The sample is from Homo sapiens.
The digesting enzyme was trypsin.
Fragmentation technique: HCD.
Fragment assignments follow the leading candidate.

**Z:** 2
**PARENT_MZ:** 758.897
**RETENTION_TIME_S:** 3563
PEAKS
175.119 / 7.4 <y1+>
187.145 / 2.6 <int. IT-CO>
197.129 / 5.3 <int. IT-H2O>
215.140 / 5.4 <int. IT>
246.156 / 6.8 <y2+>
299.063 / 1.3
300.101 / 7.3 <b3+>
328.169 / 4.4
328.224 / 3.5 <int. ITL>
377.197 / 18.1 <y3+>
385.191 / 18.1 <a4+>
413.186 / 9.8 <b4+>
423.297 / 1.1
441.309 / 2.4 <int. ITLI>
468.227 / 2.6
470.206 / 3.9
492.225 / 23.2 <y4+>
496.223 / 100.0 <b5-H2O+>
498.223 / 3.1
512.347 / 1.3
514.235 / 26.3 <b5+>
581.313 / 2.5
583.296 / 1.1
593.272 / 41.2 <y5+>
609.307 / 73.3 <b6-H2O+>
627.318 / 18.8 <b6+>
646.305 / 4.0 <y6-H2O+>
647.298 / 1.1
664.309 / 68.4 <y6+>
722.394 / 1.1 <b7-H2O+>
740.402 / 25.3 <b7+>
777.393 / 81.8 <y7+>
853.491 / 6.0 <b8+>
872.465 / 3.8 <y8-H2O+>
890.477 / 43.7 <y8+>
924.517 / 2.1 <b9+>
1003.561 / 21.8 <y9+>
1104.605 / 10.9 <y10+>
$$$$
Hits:
  (-17.03)-QGMITLILATDMAR [99%]
PTMs: cyclisation to pyroglutamate on the N-terminus
Elemental formula: C65H113N17O20S2
Monoisotopic mass: 1515.7789 Da
Intensity explained: 97%
Backbone bonds with an ion: 11 of 13
Precursor neutral mass: 1515.779 Da
Order not shown by the fragments: Q1-M3